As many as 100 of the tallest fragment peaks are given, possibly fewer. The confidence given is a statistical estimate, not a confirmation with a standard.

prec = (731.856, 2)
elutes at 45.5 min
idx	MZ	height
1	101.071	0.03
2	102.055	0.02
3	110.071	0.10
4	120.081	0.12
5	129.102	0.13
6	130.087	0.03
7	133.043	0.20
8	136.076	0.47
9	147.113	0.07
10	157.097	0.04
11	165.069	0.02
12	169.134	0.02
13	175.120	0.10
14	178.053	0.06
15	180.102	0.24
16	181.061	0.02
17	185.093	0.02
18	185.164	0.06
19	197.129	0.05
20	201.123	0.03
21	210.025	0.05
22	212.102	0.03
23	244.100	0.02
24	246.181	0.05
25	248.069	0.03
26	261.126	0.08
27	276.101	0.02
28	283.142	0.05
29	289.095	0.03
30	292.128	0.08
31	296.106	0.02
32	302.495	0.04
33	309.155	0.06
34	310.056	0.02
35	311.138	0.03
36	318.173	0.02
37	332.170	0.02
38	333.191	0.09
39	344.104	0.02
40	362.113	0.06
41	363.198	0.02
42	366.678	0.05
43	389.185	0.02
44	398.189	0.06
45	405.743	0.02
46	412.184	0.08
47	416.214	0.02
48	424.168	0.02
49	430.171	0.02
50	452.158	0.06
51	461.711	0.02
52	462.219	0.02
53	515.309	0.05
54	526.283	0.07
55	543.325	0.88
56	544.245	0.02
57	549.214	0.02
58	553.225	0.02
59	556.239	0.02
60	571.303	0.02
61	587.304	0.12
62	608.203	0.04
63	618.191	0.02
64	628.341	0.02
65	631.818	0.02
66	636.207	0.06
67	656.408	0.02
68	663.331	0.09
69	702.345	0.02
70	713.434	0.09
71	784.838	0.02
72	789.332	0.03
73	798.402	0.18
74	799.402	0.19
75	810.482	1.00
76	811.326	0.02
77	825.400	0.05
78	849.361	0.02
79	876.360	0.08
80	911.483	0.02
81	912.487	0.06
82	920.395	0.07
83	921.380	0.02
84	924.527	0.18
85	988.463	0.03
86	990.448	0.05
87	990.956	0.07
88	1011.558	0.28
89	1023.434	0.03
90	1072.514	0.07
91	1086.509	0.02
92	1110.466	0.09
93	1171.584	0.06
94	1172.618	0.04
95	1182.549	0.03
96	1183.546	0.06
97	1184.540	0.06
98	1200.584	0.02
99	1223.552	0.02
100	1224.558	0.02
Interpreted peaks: 101.071 is a2+; 133.043 is immonium C(cam); 136.076 is immonium Y; 175.120 is y1+; 212.102 is int NP; 248.069 is int C[+57.0215]S; 292.128 is b3+; 333.191 is y3+; 344.104 is int C[+57.0215]SN-H2O; 362.113 is int C[+57.0215]SN; 405.743 is y8++; 424.168 is a4+; 452.158 is b4+; 543.325 is y5+; 636.207 is b6-NH3+; 656.408 is y6+; 713.434 is y7+; 810.482 is y8+; 920.395 is b9+; 924.527 is y9+; 1011.558 is y10+; 1171.584 is y11+
Candidates:
1. AGYC[+57.0215]SNPGIPIGTR - 99%
Modifications: carbamidomethylation on C4 | Formula: C62H99N19O20S | Calculated monoisotopic mass: 1461.7034 Da | Share of listed intensity explained: 51% | Bonds covered: 9 of 13 | Measured neutral mass: 1461.697 Da | Peptide ends: one end was not made by the enzyme

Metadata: The sample was sourced from Homo sapiens. Sample conditions: material: depleted plasma; time: baseline; treatment: none (pre-treatment); clinical group: axial spondyloarthritis, responder. Digested with trypsin. Run on Q Exactive HF.